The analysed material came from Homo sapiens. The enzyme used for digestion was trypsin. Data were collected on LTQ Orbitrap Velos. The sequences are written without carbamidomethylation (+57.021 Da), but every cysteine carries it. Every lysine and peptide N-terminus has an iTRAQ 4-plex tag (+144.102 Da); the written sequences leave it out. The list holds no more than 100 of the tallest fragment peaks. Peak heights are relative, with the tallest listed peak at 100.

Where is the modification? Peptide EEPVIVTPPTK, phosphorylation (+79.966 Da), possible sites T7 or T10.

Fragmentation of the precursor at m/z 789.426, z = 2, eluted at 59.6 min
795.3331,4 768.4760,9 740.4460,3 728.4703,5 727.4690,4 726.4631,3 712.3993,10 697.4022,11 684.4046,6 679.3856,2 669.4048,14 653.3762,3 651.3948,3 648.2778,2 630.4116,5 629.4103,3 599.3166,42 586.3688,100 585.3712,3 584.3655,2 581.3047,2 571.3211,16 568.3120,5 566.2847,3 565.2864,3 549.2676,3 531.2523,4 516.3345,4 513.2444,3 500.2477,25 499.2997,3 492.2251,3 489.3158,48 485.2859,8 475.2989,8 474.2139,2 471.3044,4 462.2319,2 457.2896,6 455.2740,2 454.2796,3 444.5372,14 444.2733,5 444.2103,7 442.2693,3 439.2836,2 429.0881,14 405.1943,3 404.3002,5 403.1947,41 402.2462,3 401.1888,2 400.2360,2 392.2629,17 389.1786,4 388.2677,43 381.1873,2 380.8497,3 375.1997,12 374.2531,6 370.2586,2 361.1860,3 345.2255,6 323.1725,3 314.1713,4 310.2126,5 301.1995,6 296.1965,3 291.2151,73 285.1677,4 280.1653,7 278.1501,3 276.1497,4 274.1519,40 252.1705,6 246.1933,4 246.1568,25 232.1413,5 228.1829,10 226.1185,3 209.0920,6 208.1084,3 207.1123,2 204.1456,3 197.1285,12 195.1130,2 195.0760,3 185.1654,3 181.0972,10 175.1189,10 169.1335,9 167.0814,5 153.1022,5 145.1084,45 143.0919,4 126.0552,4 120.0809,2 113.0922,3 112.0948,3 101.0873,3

The modification lies on T7, hence EEPVIVT(+79.97)PPTK. Checked against y2 at 392.2629, y3 at 489.3158 and y4 at 586.3688: T7 fits, no fit for T10.

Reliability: almost certain
Matched peaks: 291.2151 y1 +K, 392.2629 y2 +T, 489.3158 y3 +P, 586.3688 y4 +P, 274.1519 b1 +E, 403.1947 b2 +E, 500.2477 b3 +P, 599.3166 b4 +V, 712.3993 b5 +I, 374.2531 y2-H2O, 471.3044 y3-H2O, 669.4048 y5-H3PO4, 768.4760 y6-H3PO4, 581.3047 b4-H2O, 246.1568 a1, 375.1997 a2, 571.3211 a4, 684.4046 a5, 169.1335 int. PV-CO, 195.1130 int. PP, 197.1285 int. PV, 310.2126 int. PVI, 145.1084 cleaved tag